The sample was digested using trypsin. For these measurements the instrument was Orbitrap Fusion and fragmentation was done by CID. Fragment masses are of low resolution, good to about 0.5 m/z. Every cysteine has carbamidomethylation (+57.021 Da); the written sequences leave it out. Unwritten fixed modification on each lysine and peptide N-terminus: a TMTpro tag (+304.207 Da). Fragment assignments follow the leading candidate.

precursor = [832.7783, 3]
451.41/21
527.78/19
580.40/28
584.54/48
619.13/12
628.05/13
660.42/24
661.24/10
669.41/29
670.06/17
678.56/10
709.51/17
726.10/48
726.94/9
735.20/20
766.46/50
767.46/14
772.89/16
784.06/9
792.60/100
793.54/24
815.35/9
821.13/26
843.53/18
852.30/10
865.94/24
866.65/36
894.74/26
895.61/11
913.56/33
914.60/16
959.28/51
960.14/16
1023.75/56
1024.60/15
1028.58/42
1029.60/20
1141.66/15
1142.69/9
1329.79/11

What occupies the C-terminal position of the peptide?
The residue is lysine (K).

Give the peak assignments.
451.41 [y1+], 580.40 [y2+], 709.51 [y3+], 766.46 [y4+], 913.56 [y5+], 1028.58 [y6+], 1141.66 [y7+], 1329.79 [y9+], 843.53 [b5+], 527.78 [b7++], 584.54 [b8++], 628.05 [b9++], 678.56 [b10++], 735.20 [b11++], 792.60 [b12++], 865.94 [b13++], 894.74 [b14++], 959.28 [b15++], 1023.75 [b16++], 619.13 [b9-H2O++], 669.41 [b10-H2O++], 726.10 [b11-H2O++], 767.46 [y4+ 13C], 914.60 [y5+ 13C], 1029.60 [y6+ 13C], 1142.69 [y7+ 13C]

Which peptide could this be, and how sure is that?
LHSSNPNLSTLDFGEEK
Est. probability: 0.99